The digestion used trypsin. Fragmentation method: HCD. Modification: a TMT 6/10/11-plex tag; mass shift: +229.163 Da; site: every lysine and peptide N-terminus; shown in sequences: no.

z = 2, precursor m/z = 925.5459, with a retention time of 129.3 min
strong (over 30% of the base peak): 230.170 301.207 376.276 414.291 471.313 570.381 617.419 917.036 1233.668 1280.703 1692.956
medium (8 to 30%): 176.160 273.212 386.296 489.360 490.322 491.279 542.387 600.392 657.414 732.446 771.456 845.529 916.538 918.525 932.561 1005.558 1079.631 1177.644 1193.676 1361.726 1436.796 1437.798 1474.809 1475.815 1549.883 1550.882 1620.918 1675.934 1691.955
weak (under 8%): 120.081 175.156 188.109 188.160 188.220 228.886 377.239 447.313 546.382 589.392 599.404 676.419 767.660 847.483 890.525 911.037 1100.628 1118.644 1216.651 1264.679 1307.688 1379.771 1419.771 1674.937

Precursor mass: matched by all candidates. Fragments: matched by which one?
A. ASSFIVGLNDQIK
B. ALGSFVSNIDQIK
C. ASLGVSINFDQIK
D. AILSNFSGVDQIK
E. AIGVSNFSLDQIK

E
Compare the matched b and y ions: 10 for A, 16 for B, 12 for C, 12 for D and 24 for E.

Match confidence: 99%
Fragment ions:
120.08	F immonium
230.17	cleaved tag
273.21	a1
301.21	b1
376.28	y1
386.30	a2
414.29	b2
471.31	b3
489.36	y2
542.39	a4
570.38	b4
599.40	y3-H2O
600.39	y3-NH3
617.42	y3
657.41	b5
732.45	y4
771.46	b6
845.53	y5
890.53	a7
916.54	p-H2O²⁺
917.04	p-NH3²⁺
918.53	b7
932.56	y6
1005.56	b8
1079.63	y7
1100.63	b9-H2O
1118.64	b9
1193.68	y8
1216.65	b10-NH3
1233.67	b10
1280.70	y9
1361.73	b11
1379.77	y10
1419.77	y11-NH3
1436.80	y11
1437.80	y11 isotope
1474.81	b12
1475.82	b12 isotope
1549.88	y12
1550.88	y12 isotope